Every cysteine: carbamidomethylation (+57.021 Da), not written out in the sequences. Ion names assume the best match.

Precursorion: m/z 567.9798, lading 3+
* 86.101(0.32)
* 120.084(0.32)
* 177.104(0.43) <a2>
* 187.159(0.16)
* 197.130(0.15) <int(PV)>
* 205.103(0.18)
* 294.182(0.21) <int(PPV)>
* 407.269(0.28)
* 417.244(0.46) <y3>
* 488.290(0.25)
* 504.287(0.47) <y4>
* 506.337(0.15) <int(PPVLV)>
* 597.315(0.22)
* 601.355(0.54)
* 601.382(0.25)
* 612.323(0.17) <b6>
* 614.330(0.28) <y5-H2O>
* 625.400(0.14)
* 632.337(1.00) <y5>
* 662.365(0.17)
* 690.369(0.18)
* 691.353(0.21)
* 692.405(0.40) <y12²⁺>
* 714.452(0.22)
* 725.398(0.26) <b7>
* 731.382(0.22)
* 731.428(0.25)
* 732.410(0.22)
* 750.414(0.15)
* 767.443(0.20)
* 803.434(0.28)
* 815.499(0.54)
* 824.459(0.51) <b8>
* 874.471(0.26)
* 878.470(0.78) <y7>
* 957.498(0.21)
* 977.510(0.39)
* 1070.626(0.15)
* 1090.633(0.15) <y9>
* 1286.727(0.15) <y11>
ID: GFNPPVLVFVQSIER - confident, 99%
PTMs: none; Formula: C80H124N20O21; Calculated mass: 1700.9250 Da; Precursor error: -4.4 ppm; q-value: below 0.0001; Species: Homo sapiens; Observed mass: 1700.918 Da

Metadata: organism=Homo sapiens. Recorded for this sample: strain: 201B7 induced pluripotent stem cell line (passage 32); material: cell lysate tryptic digest. Proteolysis: trypsin. Instrument used: TripleTOF 5600.